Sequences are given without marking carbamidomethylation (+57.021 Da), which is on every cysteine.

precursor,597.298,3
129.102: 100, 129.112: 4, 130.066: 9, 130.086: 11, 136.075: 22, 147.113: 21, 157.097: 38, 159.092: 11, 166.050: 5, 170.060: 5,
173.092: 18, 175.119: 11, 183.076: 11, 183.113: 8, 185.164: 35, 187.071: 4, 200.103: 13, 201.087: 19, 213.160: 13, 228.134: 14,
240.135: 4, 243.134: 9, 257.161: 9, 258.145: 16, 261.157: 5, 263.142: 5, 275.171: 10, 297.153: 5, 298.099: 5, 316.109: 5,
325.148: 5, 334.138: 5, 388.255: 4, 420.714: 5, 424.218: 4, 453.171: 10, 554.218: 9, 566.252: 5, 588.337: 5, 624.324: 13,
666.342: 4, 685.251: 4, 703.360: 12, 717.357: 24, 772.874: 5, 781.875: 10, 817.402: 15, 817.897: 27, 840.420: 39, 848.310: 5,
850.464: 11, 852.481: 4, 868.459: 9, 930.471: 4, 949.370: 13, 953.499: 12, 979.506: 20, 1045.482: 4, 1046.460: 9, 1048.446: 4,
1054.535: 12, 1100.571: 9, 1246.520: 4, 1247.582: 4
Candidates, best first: {"GVAEGEFFIHDAEIQK": "confident"}
Chemical formula: C81H120N20O26; Calculated monoisotopic mass: 1788.8683 Da; Explained intensity: 62%; Cleavages seen: 12 of 15; Protein match: DDB1- and CUL4-associated factor 1 (DCAF1, Q9Y4B6); Protein's organism: Homo sapiens; Observed mass: 1788.872 Da; Order taken from the database: G1-V2, G5-E6, A12-E13
Annotation: 129.102 a2, 130.086 y1-NH3, 147.113 y1, 157.097 b2, 173.092 internal-AE-CO, 183.076 internal-AE-H2O, 187.071 internal-EG, 201.087 internal-AE, 228.134 b3, 243.134 internal-EI, 257.161 y2-H2O, 258.145 y2-NH3, 261.157 internal-FI, 275.171 y2, 334.138 internal-GEF, 388.255 y3, 420.714 y7²⁺, 453.171 internal-HDAE, 588.337 y5, 624.324 y10²⁺, 703.360 y6, 717.357 y12²⁺, 772.874 y13-H2O²⁺, 781.875 y13²⁺, 817.402 y14²⁺, 817.897 y14²⁺+i, 840.420 y7, 953.499 y8, 1100.571 y9

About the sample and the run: In terms of species, the sample is from Homo sapiens. Recorded for this sample: material: peripheral blood mononuclear cell nuclear extract; treatment: none (nuclear proteome); extract: nuclear extract, FASP digest; method: label-free, SAX fractionation; fraction: SAX pH 4. The experiment used HCD for fragmentation.